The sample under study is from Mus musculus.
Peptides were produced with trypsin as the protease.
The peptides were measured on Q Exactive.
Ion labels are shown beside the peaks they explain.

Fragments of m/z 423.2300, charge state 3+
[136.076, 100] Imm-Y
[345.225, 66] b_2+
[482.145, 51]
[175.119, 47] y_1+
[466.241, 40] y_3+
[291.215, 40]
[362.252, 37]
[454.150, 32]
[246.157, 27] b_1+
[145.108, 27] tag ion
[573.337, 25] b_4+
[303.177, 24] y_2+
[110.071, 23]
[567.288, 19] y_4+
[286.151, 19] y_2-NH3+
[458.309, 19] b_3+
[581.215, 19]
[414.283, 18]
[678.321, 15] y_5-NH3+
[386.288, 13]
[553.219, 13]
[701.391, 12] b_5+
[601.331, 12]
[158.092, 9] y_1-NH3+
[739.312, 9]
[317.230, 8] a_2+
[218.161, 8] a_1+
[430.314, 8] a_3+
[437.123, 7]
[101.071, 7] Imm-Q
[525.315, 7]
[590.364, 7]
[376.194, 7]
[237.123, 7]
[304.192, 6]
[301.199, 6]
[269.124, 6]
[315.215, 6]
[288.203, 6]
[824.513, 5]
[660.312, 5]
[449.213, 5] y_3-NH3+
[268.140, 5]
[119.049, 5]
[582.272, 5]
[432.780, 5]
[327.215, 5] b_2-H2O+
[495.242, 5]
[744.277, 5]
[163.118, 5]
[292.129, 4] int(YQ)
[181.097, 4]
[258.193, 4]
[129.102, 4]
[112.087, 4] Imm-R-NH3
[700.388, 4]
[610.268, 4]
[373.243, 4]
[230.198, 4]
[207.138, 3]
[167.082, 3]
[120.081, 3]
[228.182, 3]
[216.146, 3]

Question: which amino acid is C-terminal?
Arginine, R.

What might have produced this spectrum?
1. [iTRAQ4plex]-TVIDQTYQR, 0.99

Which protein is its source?
Fibrous sheath-interacting protein 2 (Fsip2, A2ARZ3), residues 604 to 612.